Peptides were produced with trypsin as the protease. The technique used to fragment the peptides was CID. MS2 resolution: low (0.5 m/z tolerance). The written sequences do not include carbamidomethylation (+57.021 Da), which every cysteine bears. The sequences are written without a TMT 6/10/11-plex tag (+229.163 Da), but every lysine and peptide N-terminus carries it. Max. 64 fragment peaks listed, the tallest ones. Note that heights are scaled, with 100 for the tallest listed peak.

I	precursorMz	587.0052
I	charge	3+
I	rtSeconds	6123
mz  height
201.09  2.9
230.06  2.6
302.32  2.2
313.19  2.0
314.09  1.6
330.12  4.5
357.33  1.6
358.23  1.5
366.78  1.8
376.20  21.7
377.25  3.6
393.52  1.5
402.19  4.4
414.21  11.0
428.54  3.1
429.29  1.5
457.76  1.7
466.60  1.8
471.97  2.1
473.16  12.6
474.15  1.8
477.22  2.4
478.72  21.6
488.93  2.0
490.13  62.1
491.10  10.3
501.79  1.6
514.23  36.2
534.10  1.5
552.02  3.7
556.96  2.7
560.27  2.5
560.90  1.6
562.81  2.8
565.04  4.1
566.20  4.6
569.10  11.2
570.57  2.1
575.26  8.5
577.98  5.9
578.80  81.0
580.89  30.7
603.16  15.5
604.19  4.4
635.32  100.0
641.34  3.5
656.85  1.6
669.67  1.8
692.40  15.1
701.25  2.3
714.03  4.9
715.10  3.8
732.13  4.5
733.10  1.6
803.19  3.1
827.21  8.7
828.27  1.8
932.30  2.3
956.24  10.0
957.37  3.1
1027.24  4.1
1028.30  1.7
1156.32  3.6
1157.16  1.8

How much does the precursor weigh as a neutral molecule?
It is 1757.994 Da, since (m/z − 1.00728) × 3 gives that value.

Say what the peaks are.
y1 at 376.20 | y1 iso1 at 377.25 | y5++ at 402.19 | b5++ at 414.21 | y2-NH3 at 473.16 | y2-NH3 iso1 at 474.15 | b6++ at 478.72 | y2 at 490.13 | y2 iso1 at 491.10 | b7++ at 514.23 | b3-NH3 at 569.10 | b8++ at 578.80 | parent-H2O+++ at 580.89 | y3 at 603.16 | y3 iso1 at 604.19 | b9++ at 635.32 | b10++ at 692.40 | b4 at 714.03 | y4 at 732.13 | y4 iso1 at 733.10 | y5 at 803.19 | b5 at 827.21 | b5 iso1 at 828.27 | y6 at 932.30 | b6 at 956.24 | b6 iso1 at 957.37 | b7 at 1027.24 | b7 iso1 at 1028.30 | b8 at 1156.32 | b8 iso1 at 1157.16

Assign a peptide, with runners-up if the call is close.
ELNQIEAELNK (secure)

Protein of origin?
Nucleoporin NUP188 (Nup188, Q6ZQH8), residues 28 to 38.

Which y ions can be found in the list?
y1, y2, y3, y4, y5 and y6.